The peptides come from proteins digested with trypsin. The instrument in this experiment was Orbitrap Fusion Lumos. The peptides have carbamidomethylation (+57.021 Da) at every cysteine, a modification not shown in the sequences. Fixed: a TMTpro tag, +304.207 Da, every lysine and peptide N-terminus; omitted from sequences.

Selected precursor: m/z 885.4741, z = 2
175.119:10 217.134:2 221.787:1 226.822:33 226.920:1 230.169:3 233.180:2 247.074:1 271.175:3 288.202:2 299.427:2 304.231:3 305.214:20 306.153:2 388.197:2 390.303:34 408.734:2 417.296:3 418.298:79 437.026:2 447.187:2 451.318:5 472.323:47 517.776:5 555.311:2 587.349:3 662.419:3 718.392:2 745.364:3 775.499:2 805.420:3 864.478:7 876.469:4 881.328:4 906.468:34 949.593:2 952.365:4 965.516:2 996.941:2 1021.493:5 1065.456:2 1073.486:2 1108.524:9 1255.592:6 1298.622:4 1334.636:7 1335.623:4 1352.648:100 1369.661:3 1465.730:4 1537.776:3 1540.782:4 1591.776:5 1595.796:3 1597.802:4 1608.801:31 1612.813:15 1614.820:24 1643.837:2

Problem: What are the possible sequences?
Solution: LPFSDTSMDAIIR
Est. probability: 0.99

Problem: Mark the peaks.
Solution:
ion	m/z
y(12)	1352.648
b(1)	418.298
y(4)	472.323
y(8)	906.468
a(1)	390.303
whole tag	305.214
y(1)	175.119
y(10)	1108.524
b(5)	864.478
y(12)-H2O	1334.636
y(11)	1255.592
y(9)	1021.493
b(9)	1298.622
y(12)-NH3	1335.623
precursor-H2O++	876.469
b(3)	662.419
y(5)	587.349
y(7)	805.420
y(2)-NH3	271.175
b(10)	1369.661
y(2)	288.202
y(6)	718.392
b(6)	965.516
internal PFSD	447.187
internal MD	247.074

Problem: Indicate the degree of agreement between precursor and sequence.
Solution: That is an error of -1.0 ppm, since the calculated m/z is 885.4750.

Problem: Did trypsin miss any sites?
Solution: It has none.

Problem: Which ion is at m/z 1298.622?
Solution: The peak at m/z 1298.622 belongs to b(9), i.e. the first 9 residues (LPFSDTSMD), charge 1+.

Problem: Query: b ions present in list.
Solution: b1, b3, b5, b6, b9 and b10.